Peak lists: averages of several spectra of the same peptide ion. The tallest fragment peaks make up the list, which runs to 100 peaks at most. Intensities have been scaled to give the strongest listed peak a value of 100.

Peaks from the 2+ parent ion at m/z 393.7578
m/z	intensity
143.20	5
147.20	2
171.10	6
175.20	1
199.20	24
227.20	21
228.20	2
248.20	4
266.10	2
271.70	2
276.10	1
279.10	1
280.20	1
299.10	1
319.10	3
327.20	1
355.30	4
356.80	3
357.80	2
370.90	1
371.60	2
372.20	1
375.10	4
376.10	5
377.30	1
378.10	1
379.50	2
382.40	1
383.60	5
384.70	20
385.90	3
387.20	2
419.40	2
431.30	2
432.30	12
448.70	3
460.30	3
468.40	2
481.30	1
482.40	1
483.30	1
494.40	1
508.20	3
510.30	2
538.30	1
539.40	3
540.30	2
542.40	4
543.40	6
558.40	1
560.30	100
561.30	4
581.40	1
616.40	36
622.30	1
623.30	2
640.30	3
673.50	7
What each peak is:
* 199.20 = a2
* 227.20 = b2
* 248.20 = y2
* 319.10 = y3
* 355.30 = b3
* 384.70 = precursor-H2O++
* 432.30 = y4
* 539.40 = b5
* 542.40 = y5-H2O
* 543.40 = y5-NH3
* 560.30 = y5
* 561.30 = y5 iso1
* 640.30 = b6
* 673.50 = y6
Suggested sequence: LLQLATK (confidence 0.99)
Mods: none
Molecular formula: C36H67N9O10
Monoisotopic mass: 785.5011 Da
Backbone bonds with an ion: 6 of 6
Taxon: Schizosaccharomyces pombe
Order taken from the database: none

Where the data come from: The origin of the sample is Schizosaccharomyces pombe. Fragmentation by CID. Fragment masses are of low resolution, good to about 0.5 m/z.